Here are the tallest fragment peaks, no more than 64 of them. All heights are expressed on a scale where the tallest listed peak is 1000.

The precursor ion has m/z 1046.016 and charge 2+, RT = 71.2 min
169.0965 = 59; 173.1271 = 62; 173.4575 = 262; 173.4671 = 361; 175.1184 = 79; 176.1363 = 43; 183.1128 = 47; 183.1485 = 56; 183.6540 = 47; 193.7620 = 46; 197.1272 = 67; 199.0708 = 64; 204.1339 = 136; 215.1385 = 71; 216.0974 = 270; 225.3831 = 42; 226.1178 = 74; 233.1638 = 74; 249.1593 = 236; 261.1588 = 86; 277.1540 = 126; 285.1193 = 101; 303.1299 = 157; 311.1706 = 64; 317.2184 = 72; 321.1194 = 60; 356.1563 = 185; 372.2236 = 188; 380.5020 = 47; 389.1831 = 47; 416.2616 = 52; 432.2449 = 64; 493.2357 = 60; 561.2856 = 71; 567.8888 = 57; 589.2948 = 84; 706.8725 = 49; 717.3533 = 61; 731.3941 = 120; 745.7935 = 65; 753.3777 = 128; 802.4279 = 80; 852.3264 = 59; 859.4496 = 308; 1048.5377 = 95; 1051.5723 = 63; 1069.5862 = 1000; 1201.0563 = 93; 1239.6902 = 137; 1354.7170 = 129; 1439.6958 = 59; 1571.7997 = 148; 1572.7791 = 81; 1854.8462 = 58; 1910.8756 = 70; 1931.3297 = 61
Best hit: TQSAFSDDGLPIGAGLEDLGK
Estimated confidence: firm, 99%
Elemental formula: C90H143N23O34
Bonds covered: 10 of 20
Measured neutral mass: 2090.017 Da
Fragment ions: y2 at 204.13, y3 at 317.22, y4 at 432.24, y5 at 561.29, y7 at 731.39, y8 at 802.43, b8 at 852.33, y9 at 859.45, y11-H2O at 1051.57, y11 at 1069.59, y13 at 1239.69, y14 at 1354.72

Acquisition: The digest was prepared with trypsin. Measured on Orbitrap Fusion (HCD).